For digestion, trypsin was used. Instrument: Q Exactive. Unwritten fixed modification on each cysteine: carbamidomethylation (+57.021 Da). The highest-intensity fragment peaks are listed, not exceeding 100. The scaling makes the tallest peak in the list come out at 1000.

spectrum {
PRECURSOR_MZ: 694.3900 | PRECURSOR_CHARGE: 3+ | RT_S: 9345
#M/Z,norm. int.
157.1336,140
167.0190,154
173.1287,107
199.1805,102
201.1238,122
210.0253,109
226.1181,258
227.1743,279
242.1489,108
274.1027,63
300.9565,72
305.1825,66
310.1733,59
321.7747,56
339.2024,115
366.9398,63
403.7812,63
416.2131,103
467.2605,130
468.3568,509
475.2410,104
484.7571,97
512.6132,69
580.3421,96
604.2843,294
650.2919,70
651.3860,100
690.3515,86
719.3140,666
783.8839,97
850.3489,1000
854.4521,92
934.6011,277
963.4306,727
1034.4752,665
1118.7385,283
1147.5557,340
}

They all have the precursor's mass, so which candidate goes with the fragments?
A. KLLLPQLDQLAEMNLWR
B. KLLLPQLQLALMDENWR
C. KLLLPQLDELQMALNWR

B fits best. Ion matches (b and y): 2 for A, 11 for B and 3 for C.

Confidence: 99%
Ions assigned: 475.2410: y3, 604.2843: y4, 719.3140: y5, 850.3489: y6, 963.4306: y7, 1034.4752: y8, 1147.5557: y9, 468.3568: b4, 403.7812: b7 2+, 934.6011: b8, 1118.7385: b10, 199.1805: internal LL-CO, 226.1181: internal PQ, 227.1743: internal LL, 242.1489: internal QL, 339.2024: internal LPQ, 467.2605: internal PQLQ, 580.3421: internal PQLQL, 651.3860: internal PQLQLA